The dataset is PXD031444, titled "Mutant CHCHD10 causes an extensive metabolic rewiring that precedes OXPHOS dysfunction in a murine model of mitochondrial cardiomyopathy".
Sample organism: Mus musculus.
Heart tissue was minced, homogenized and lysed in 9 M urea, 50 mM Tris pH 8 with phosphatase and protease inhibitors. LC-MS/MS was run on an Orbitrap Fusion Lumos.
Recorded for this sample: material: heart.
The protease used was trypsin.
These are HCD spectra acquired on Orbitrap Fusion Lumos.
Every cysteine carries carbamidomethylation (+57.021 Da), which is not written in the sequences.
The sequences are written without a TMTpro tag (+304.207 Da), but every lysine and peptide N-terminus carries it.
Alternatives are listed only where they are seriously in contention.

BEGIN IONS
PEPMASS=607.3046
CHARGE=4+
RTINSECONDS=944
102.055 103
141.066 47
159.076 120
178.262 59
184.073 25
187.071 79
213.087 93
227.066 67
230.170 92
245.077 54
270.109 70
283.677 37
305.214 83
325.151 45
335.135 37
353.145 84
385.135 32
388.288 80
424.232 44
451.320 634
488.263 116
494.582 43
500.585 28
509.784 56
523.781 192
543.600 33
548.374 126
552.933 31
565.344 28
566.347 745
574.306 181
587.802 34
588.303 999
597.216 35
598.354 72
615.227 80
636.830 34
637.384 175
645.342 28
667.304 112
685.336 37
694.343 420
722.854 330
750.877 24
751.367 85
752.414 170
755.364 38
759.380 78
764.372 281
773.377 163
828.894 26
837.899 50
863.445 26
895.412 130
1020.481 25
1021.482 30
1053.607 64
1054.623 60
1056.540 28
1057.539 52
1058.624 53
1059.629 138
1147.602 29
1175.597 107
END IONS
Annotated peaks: 451.320 [y1 +K]; 566.347 [y2 +D]; 283.677 [y2++]; 637.384 [y3 +A]; 752.414 [y4 +D]; 424.232 [b4++]; 488.263 [b5++ +Q]; 523.781 [b6++ +A]; 1175.597 [b7 +E]; 588.303 [b7++]; 636.830 [b8++ +P]; 694.343 [b9++ +D]; 722.854 [b10++ +G]; 773.377 [b11++ +T]; 837.899 [b12++ +E]; 895.412 [b13++ +D]; 863.445 [y5-H2O]; 685.336 [b9-H2O++]; 764.372 [b11-H2O++]; 828.894 [b12-H2O++]; 1147.602 [a7]; 141.066 [internal-GT-H2O]; 159.076 [internal-GT]; 187.071 [internal-DA]; 213.087 [internal-PD]; 227.066 [internal-ED-H2O]; 245.077 [internal-ED]; 270.109 [internal-PDG]; 615.227 [internal-PDGTED]; 102.055 [imm E]; 305.214 [tag ion]
Best candidate: QREEQAEPDGTEDADK
Confidence: 99%
PTMs: only the fixed ones | Elemental formula: C87[13C]14H162N24[15N]4O40 | Precursor mass error: +1.6 ppm | Matched intensity: 74% | Bonds covered: 12 of 15 | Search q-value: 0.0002 | Protein: Myosin-6 (Myh6, Q02566) | Protein positions: 369-384 | Neutral mass: 2425.189 Da